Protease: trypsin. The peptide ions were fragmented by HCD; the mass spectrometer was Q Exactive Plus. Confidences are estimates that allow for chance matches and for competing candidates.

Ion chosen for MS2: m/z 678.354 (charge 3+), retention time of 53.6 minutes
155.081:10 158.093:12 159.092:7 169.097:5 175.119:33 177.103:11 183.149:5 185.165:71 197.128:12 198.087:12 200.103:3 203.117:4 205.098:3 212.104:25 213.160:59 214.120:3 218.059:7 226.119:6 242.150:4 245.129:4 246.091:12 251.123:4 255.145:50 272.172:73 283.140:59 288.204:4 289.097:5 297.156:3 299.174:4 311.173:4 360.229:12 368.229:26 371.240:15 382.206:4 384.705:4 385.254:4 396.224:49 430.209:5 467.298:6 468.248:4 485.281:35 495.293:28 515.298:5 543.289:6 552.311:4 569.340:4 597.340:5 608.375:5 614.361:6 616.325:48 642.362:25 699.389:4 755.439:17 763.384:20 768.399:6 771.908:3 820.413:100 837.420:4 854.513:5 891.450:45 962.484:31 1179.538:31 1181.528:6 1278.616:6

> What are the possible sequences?
LVFPGGALLGC(+57.02)GAGFMNVPR [0.99]

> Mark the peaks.
820.413: y_7, 272.172: y_2, 185.165: a_2, 283.140: int PGGA, 213.160: b_2, 255.145: y_2-NH3, 396.224: int PGGAL, 616.325: y_5, 891.450: y_8, 485.281: y_4, 175.119: y_1, 212.104: int PGG, 642.362: b_7, 763.384: y_6, 755.439: b_8, 371.240: y_3, 197.128: int VP, 158.093: y_1-NH3, 246.091: int MN, 360.229: b_3, 177.103: int GF-CO, 155.081: int PG, 218.059: int GC(+57.02), 1278.616: y_12, 614.361: a_7, 289.097: int C(+57.02)GA, 245.129: int FP, 837.420: y_17^2+, 242.150: int GAL, 299.174: int GGAL, 311.173: int NVP, 382.206: y_6^2+, 214.120: int NV, 205.098: int GF

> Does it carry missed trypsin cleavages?
None present.

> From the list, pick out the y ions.
y1, y2, y3, y4, y5, y6, y7, y8, y12 and y17.

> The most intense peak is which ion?
m/z 820.413: y_7, the last 7 residues (GFMNVPR), charge 1+.